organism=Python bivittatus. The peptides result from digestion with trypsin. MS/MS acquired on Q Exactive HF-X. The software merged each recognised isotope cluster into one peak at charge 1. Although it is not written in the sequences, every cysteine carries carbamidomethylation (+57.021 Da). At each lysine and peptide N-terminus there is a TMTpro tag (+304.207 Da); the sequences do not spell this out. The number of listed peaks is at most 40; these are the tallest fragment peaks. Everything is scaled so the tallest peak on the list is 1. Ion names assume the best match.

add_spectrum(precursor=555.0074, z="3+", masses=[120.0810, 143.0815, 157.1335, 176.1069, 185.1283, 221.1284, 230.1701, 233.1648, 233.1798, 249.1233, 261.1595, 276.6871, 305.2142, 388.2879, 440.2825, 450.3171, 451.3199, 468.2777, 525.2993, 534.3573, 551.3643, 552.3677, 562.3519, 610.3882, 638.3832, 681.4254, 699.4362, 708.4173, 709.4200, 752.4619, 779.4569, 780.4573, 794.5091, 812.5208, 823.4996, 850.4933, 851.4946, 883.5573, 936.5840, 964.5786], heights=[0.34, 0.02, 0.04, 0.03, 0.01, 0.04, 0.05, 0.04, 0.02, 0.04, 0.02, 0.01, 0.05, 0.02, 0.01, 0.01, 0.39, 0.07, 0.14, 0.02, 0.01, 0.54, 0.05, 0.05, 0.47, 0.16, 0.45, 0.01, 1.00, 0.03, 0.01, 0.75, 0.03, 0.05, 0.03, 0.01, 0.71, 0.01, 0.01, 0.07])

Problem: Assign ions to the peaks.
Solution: 451.3199 -> y1, 552.3677 -> y2, 276.6871 -> y2++, 699.4362 -> y3, 812.5208 -> y4, 883.5573 -> y5, 468.2777 -> b1, 525.2993 -> b2, 638.3832 -> b3, 709.4200 -> b4, 780.4573 -> b5, 851.4946 -> b6, 964.5786 -> b7, 534.3573 -> y2-H2O, 681.4254 -> y3-H2O, 794.5091 -> y4-H2O, 936.5840 -> y6-H2O, 440.2825 -> a1, 610.3882 -> a3, 752.4619 -> a5, 823.4996 -> a6, 143.0815 -> int(AA), 157.1335 -> int(LA-CO), 185.1283 -> int(LA), 221.1284 -> int(FT-CO), 233.1648 -> int(IF-CO), 249.1233 -> int(FT), 261.1595 -> int(IF), 120.0810 -> F immonium, 305.2142 -> tag ion

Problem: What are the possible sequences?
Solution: YGLAAAIFTK
Probability correct: 99%